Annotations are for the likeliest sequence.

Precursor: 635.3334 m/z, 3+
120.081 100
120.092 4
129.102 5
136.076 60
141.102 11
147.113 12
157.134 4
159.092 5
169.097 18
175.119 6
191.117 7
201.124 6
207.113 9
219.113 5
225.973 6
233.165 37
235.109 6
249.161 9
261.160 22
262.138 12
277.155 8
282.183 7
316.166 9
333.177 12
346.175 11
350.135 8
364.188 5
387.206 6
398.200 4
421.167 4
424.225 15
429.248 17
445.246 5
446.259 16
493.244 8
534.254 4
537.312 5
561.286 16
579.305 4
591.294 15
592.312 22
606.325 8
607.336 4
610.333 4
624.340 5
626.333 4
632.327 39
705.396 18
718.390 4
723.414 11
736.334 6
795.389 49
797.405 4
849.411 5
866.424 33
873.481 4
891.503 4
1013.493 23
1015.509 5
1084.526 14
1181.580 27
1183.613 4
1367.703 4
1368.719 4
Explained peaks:
| m/z | ion |
|---|---|
| 120.08 | imm(F) |
| 136.08 | imm(Y) |
| 795.39 | y7 |
| 632.33 | y6 |
| 233.17 | a2 |
| 866.42 | y8 |
| 1181.58 | y11 |
| 1013.49 | y9 |
| 261.16 | b2 |
| 705.40 | b6-H2O |
| 169.10 | PA internal |
| 446.26 | y4 |
| 561.29 | y5 |
| 424.23 | b3 |
| 591.29 | y11²⁺ |
| 1084.53 | y10 |
| 262.14 | y2 |
| 333.18 | y3 |
| 147.11 | y1 |
| 141.10 | PA-CO internal |
| 346.18 | YLS-H2O internal |
| 723.41 | b6 |
| 207.11 | AY-CO internal |
| 316.17 | PAF internal |
| 249.16 | YL-CO internal |
| 277.16 | YL internal |
| 606.33 | b5-H2O |
| 350.14 | YAD internal |
| 191.12 | AF-CO internal |
| 201.12 | LS internal |
| 235.11 | AY internal |
| 387.21 | PAFA internal |
| 364.19 | YLS internal |
| 129.10 | y1-H2O |
| 219.11 | AF internal |
| 849.41 | y8-NH3 |
| 537.31 | b4 |
| 624.34 | b5 |
| 891.50 | b8 |
| 873.48 | b8-H2O |
| 398.20 | y7²⁺ |
| 534.25 | y10-NH3²⁺ |
| 1367.70 | y13 |
First choice: LFYLSVPAFAYADIADK
Confidence: 0.99
Modified residues: none | Precursor error: +0.8 ppm | Explained intensity: 84% | Cleavages seen: 15 of 16 | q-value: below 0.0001 | Observed mass: 1902.978 Da

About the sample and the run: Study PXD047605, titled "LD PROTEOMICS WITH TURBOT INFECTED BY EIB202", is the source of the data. Sample organism: Scophthalmus maximus. enzyme=trypsin. Instrument = Q Exactive HF; fragmentation = HCD.